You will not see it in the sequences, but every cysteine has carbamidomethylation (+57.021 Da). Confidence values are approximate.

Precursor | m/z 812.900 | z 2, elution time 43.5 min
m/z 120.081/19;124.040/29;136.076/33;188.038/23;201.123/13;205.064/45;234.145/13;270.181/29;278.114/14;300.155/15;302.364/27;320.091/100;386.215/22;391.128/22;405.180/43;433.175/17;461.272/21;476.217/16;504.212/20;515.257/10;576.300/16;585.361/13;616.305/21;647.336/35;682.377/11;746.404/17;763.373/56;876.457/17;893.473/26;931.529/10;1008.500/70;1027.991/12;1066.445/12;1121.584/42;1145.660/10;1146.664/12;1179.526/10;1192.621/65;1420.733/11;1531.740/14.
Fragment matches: 234.145: y2+, 461.272: y4+, 576.300: y5+, 647.336: y6+, 746.404: y7+, 893.473: y8+, 1008.500: y9+, 1121.584: y10+, 1192.621: y11+, 1420.733: y13+, 205.064: b2+, 320.091: b3+, 433.175: b4+, 504.212: b5+, 405.180: a4+, 476.217: a5+, 201.123: internal-LS, 300.155: internal-DIA, 120.081: immonium F
Candidate: GM[+15.9949]DIAIDFVADNLSK (99%)
Molecular formula: C70H113N17O25S | Calculated mass: 1623.7814 Da | Intensity explained: 60% | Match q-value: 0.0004 | From protein: Lipopolysaccharide assembly protein B (lapB, A0AAN5PF31)

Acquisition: Organism: Legionella pneumophila. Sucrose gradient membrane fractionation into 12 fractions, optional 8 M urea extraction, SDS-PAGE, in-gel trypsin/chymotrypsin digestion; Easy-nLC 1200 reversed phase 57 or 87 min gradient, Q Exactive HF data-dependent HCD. Digestion protease: trypsin. Peptides were fragmented with HCD.